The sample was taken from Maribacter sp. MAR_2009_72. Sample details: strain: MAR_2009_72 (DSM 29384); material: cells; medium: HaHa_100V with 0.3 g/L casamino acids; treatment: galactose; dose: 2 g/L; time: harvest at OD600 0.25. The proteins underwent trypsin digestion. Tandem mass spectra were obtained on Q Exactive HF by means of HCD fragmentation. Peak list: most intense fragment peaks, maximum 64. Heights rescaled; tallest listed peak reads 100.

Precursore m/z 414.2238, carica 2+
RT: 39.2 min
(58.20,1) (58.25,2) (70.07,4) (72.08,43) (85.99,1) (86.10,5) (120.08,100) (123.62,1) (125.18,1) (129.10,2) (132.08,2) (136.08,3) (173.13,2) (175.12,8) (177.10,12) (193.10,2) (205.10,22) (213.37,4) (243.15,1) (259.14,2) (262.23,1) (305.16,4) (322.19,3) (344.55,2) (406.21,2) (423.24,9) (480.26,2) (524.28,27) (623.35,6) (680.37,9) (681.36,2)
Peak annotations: 175.12 y1 | 322.19 y2 | 423.24 y3 | 524.28 y4 | 623.35 y5 | 680.37 y6 | 205.10 b2 | 305.16 y2-NH3 | 406.21 y3-NH3 | 177.10 a2 | 72.08 imm(V) | 120.08 imm(F)
Putative peptide: FGVTTFR [99%]
Mods: none
Calculated monoisotopic mass: 826.4337 Da
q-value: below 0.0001
Neutral mass: 826.433 Da
Residues whose order the peaks leave open: none